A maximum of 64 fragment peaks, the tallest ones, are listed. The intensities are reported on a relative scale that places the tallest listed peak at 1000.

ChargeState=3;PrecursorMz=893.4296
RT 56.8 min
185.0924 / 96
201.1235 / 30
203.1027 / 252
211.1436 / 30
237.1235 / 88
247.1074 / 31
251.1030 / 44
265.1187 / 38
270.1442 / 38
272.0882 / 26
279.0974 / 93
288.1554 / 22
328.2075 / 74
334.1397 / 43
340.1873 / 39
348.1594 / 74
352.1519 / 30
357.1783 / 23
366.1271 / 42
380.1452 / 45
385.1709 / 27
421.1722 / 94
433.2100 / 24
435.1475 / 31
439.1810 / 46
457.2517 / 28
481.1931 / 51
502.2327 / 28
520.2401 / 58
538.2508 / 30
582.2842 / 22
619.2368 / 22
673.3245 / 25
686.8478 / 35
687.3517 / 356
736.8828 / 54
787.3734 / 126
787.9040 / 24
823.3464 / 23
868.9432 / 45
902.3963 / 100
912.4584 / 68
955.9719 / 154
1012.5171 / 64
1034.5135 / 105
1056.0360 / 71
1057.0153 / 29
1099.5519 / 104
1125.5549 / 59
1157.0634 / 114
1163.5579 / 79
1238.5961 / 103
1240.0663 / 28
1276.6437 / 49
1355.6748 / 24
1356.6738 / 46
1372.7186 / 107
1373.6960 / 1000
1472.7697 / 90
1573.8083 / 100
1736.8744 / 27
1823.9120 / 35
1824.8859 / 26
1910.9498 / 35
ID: TTYDSSLSSYTVPLEK[Label:2H(4)]DNSEEFR[Label:13C(6)], secure
Precursor mass error: +1.1 ppm; Cleavages seen: 19 of 22; Measured neutral mass: 2677.267 Da
Fragment ions:
mz,ion
185.0924,b2-H2O+
201.1235,int. SL
203.1027,b2+
211.1436,int. PL
237.1235,int. TY-CO
247.1074,int. TY-H2O
251.1030,int. SY
265.1187,int. TY
270.1442,int. SSL-H2O
279.0974,int. YD
288.1554,int. SSL
328.2075,y2+
334.1397,int. SYT-H2O
340.1873,int. PLE
348.1594,b3-H2O+
352.1519,int. SYT
366.1271,int. YDS
380.1452,int. TYD
439.1810,int. SSYT
457.2517,y3+
481.1931,b4+
582.2842,y9++
673.3245,y5+
687.3517,y11++
736.8828,y12++
787.3734,y6+
868.9432,y14++
902.3963,y7+
912.4584,y15++
955.9719,y16++
1012.5171,y17++
1034.5135,y8+
1056.0360,y18++
1099.5519,y19++
1157.0634,y20++
1163.5579,y9+
1238.5961,y21++
1276.6437,y10+
1355.6748,y11-H2O+
1356.6738,y11-NH3+
1373.6960,y11+
1472.7697,y12+
1573.8083,y13+
1736.8744,y14+
1823.9120,y15+
1910.9498,y16+

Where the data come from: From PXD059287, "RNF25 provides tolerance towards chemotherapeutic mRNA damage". The sample was prepared from Homo sapiens. Enzymatic digestion was performed using trypsin. Instrument used: Q Exactive Plus. Fragmentation used: HCD.